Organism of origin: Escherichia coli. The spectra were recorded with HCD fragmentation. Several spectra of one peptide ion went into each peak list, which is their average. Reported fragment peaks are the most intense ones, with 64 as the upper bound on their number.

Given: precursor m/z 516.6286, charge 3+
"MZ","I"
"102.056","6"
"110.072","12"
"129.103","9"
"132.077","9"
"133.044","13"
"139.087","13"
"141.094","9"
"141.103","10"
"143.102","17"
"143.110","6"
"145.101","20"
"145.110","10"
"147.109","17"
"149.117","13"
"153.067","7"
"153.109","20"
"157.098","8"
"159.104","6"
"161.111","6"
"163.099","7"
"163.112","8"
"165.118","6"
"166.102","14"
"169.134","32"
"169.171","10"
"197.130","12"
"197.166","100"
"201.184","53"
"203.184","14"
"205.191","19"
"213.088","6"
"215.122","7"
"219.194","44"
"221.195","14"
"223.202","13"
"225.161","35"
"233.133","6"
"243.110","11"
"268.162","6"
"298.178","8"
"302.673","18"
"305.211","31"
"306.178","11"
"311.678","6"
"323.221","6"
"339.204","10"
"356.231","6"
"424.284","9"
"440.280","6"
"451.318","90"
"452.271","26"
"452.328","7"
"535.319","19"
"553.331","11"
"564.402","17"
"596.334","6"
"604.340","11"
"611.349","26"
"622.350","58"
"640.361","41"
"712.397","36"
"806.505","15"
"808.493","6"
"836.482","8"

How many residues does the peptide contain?
The peptide has 8 residues.

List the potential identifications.
[iTRAQ8plex]-FTSPVTC[Carbamidomethyl]K[iTRAQ8plex] (confidence 0.99)

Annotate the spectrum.
* 451.318 = y1
* 622.350 = b3-H2O
* 640.361 = b3
* 712.397 = y3
* 305.211 = cleaved tag
* 611.349 = y2
* 535.319 = b2-H2O
* 133.044 = imm(C(cam))
* 553.331 = b2
* 306.178 = y2 2+
* 424.284 = a1
* 836.482 = b5
* 298.178 = internal PVT
* 452.328 = y1 13C
* 808.493 = a5

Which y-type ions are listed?
y1, y2 and y3.